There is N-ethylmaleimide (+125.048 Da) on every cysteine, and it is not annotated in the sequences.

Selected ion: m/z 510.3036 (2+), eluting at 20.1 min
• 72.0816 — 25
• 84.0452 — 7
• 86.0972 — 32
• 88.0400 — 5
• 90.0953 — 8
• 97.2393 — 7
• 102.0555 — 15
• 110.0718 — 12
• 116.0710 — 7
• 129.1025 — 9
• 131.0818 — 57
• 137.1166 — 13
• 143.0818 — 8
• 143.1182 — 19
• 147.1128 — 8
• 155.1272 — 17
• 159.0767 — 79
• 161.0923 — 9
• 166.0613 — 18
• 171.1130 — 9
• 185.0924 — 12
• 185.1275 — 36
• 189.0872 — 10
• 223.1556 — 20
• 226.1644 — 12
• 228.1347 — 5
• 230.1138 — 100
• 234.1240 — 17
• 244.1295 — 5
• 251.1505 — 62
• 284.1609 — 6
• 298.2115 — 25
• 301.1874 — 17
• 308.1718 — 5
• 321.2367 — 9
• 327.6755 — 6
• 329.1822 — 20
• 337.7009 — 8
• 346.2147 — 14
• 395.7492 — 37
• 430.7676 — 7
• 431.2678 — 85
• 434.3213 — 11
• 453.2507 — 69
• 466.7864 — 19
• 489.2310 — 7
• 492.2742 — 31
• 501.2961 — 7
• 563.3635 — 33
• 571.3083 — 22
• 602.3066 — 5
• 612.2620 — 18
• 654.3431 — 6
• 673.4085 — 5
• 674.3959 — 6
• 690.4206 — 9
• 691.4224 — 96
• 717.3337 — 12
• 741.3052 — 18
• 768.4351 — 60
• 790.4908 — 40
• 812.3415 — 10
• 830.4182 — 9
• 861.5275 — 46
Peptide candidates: {"SAAVQELK(+8)R(+10)": "99%"}
Modified residues: a heavy SILAC label on K8 and a heavy SILAC label on R9
Theoretical neutral mass: 1018.5890 Da
Intensity explained: 59%
Backbone bonds with an ion: 8 of 8
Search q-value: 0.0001
Residues whose order the peaks leave open: none
Annotated peaks: 72.0816 = Imm-V, 84.0452 = Imm-E-H2O, 86.0972 = Imm-L/I, 102.0555 = Imm-E, 131.0818 = a2, 143.0818 = internal-AA, 143.1182 = internal-AV-CO, 159.0767 = b2, 171.1130 = internal-AV, 185.1275 = y1, 228.1347 = internal-VQ, 230.1138 = b3, 301.1874 = a4, 321.2367 = y2, 329.1822 = b4, 337.7009 = y5-NH3^2+, 346.2147 = y5^2+, 395.7492 = y6^2+, 431.2678 = y7^2+, 434.3213 = y3, 466.7864 = y8^2+, 501.2961 = p-H2O^2+, 563.3635 = y4, 673.4085 = y5-H2O, 674.3959 = y5-NH3, 691.4224 = y5, 790.4908 = y6, 861.5275 = y7

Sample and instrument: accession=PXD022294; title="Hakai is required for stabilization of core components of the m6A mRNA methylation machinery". The sample derives from Drosophila melanogaster. Enzyme used for proteolysis: trypsin. Spectra were recorded on Q Exactive Plus using HCD fragmentation.